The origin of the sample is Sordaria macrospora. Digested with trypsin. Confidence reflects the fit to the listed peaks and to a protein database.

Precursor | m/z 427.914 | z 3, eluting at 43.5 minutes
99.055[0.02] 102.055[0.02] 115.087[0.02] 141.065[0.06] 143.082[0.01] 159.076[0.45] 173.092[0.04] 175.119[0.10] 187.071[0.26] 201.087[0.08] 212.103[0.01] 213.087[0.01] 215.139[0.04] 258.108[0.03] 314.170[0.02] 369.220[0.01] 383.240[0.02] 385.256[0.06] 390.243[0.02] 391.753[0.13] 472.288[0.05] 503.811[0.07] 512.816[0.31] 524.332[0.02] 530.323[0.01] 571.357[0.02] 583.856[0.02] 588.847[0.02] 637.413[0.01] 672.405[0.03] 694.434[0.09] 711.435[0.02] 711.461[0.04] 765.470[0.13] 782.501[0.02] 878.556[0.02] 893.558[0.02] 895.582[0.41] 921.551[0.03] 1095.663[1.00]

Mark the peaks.
175.12 y1 +R
385.26 y3 +PL
711.46 y6 +GLR
782.50 y7 +A
391.75 y7++
895.58 y8 +I
512.82 y9++ +E
1095.66 y10 +A
583.86 y11++ +A
187.07 b2 +DA
258.11 b3 +A
524.33 y4-NH3
637.41 y5-NH3
694.43 y6-NH3
765.47 y7-NH3
383.24 y7-NH3++
878.56 y8-NH3
503.81 y9-H2O++
159.08 a2
115.09 int. AA-CO
143.08 int. AA
173.09 int. AE-CO
201.09 int. AE
314.17 int. AEI
102.06 E immonium

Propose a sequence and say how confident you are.
DAAEIAGLRPLR
Estimated probability: 0.99

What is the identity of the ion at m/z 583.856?
The signal at m/z 583.856 is annotated y11++: the last 11 residues (AAEIAGLRPLR), charge 2+.

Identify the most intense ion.
The annotation at m/z 1095.663 is y10, which stands for the last 10 residues (AEIAGLRPLR), charge 1+.

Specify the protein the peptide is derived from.
Heat shock protein Hsp88 (SMACR_01721, A0A8S8ZYJ1), residues 157 to 168.

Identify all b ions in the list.
b2 and b3.